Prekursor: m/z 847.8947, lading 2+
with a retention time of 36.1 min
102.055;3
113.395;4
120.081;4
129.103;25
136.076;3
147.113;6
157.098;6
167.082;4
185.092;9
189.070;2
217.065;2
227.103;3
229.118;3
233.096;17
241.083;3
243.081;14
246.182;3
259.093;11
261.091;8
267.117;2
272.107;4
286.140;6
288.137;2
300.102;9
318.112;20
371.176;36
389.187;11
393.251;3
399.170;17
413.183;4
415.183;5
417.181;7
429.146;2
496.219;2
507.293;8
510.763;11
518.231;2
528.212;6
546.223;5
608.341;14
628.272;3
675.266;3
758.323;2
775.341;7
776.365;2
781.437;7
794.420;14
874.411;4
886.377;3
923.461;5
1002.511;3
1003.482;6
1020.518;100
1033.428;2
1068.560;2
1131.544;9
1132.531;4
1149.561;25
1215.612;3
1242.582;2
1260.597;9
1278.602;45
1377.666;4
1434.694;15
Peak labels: y1 +K at 147.113; y2 +V at 246.182; y3 +F at 393.251; y4 +N at 507.293; y5 +T at 608.341; y6 +W at 794.420; y7 +E at 923.461; y8 +P at 1020.518; y8 2+ at 510.763; y9 +E at 1149.561; y10 +E at 1278.602; y11 +V at 1377.666; y12 +G at 1434.694; b2 +EM at 261.091; b3 +G at 318.112; b4 +V at 417.181; b5 +E at 546.223; b6 +E at 675.266; y1-H2O at 129.103; y8-H2O at 1002.511; y8-NH3 at 1003.482; y9-H2O at 1131.544; y9-NH3 at 1132.531; y10-H2O at 1260.597; b2-H2O at 243.081; b3-H2O at 300.102; b4-H2O at 399.170; b5-H2O at 528.212; a1 at 102.055; a2 at 233.096; a4 at 389.187; a5 at 518.231; int. GV at 157.098; int. MG at 189.070; int. EP at 227.103; int. VE at 229.118; int. EE-H2O at 241.083; int. EE at 259.093; int. GVE at 286.140; int. WT at 288.137; int. PEW at 413.183; int. GVEE at 415.183; int. PEWTN at 628.272; int. PEWTNF at 775.341; imm F at 120.081
Proposed peptides:
1) EMGVEEPEWTNFVK	0.99
Mods: none
Calculated mass: 1693.7658 Da
Precursor mass error: +5.4 ppm
Explained intensity: 83%
Protein match: Small ribosomal subunit protein eS19 (rps19e, Q6M0W2)
Position in protein: 22-35
Taxon: Methanococcus maripaludis
Precursor neutral mass: 1693.775 Da
Order not shown by the fragments: E1-M2

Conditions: The study's record names Nitratidesulfovibrio vulgaris str. Hildenborough and Methanococcus maripaludis S2. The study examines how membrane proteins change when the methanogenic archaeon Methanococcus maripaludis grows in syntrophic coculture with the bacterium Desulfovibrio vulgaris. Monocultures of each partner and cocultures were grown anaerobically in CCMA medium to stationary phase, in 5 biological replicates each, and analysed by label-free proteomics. For digestion, trypsin was used. Tandem mass spectra were obtained on Orbitrap Exploris 480 by means of HCD fragmentation.